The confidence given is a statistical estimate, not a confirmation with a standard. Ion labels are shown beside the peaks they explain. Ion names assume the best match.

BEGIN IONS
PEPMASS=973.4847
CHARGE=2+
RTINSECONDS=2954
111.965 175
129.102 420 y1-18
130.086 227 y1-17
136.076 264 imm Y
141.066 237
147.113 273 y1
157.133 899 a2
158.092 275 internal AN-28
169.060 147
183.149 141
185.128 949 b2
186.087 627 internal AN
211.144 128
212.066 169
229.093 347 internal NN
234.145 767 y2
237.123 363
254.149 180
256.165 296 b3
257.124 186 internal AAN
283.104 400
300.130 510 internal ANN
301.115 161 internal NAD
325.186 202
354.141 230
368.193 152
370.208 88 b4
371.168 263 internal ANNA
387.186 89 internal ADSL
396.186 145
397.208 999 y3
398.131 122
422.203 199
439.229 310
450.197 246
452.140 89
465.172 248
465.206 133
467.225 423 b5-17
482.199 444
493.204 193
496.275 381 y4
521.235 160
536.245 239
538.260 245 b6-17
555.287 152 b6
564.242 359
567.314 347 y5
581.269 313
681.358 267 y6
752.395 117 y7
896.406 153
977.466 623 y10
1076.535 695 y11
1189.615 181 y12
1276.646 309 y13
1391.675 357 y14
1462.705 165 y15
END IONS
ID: ALANNADSLVN(-nh3)GAANAVYSK (prob. 0.70)

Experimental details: The material is from Synechococcus elongatus PCC 7942 = FACHB-805. Recorded for this sample: strain: PCC 7942; material: isolated thylakoid membranes; genotype: wild type; medium: BG11; treatment: growth light (40 µmol photons m-2 s-1); time: 14 days. Digestion was done with trypsin. Spectra were acquired on Q Exactive.